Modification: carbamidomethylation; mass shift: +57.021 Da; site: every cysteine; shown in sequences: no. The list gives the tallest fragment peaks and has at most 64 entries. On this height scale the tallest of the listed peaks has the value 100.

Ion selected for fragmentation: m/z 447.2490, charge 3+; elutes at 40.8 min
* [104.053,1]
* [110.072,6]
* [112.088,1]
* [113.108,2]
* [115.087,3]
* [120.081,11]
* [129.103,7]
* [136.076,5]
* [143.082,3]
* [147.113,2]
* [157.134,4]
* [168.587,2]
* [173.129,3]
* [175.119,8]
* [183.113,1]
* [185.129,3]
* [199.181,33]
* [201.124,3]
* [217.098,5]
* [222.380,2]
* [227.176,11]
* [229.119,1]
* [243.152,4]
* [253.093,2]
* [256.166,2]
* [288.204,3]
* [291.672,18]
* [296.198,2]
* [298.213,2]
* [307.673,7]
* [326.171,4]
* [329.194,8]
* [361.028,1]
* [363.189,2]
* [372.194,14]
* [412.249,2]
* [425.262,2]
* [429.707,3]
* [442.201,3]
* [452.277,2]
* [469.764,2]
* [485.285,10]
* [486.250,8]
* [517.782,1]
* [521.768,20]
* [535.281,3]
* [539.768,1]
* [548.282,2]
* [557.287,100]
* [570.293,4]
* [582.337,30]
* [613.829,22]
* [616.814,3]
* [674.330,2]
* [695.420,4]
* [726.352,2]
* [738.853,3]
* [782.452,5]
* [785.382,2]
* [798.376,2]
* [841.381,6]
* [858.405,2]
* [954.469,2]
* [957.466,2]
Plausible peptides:
* LLAALDEERPGR 99%
Modifications: none
Explained intensity: 63%
Measured neutral mass: 1338.725 Da
Peak annotations: imm(R-NH3) at 112.088, int. AA-CO at 115.087, int. AA at 143.082, int. LA-CO at 157.134, y1 at 175.119, int. LA at 185.129, a2 at 199.181, int. LD-CO at 201.124, b2 at 227.176, int. LD at 229.119, y4^2+ at 243.152, int. LAA at 256.166, b3 at 298.213, y5^2+ at 307.673, y3 at 329.194, y6-H2O^2+ at 363.189, y6^2+ at 372.194, y7^2+ at 429.707, y8^2+ at 486.250, y9^2+ at 521.768, y10-H2O^2+ at 548.282, y10^2+ at 557.287, y11^2+ at 613.829, y6-NH3 at 726.352, y7-NH3 at 841.381, y7 at 858.405, y8-NH3 at 954.469

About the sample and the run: The sample was prepared from Homo sapiens. Conditions of this sample: material: kidney tissue; method: LC-MS/MS, Q Exactive HF. Fragmentation type: HCD.